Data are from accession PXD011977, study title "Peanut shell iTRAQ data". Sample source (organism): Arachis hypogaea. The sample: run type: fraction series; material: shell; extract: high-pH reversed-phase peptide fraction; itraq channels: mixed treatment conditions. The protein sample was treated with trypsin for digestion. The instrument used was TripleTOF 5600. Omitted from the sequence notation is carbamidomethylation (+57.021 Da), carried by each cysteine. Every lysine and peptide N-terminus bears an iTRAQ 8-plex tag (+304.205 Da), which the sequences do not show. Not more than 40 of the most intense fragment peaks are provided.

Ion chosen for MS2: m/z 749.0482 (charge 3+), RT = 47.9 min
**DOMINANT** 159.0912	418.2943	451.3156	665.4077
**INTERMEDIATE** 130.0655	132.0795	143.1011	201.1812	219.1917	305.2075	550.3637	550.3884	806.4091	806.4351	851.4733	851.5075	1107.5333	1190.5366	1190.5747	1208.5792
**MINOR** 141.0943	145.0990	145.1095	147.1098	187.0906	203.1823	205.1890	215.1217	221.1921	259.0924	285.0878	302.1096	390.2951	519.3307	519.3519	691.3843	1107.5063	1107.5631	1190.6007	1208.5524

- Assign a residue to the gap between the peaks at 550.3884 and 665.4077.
  The match is aspartate (D): gap 115.0193, residue mass 115.0269.

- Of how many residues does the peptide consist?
  Number of residues: 13.

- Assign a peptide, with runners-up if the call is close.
  1. ITGDDWDTWWDVK: 0.99

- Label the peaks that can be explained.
  imm. W (159.09), a1+ (390.30), b1+ (418.29), y1+ (451.32), b2+ (519.35), y2+ (550.39), y3+ (665.41), b4+ (691.38), b5+ (806.41), y4+ (851.51), b7+ (1107.53), b8-H2O+ (1190.57), b8+ (1208.58)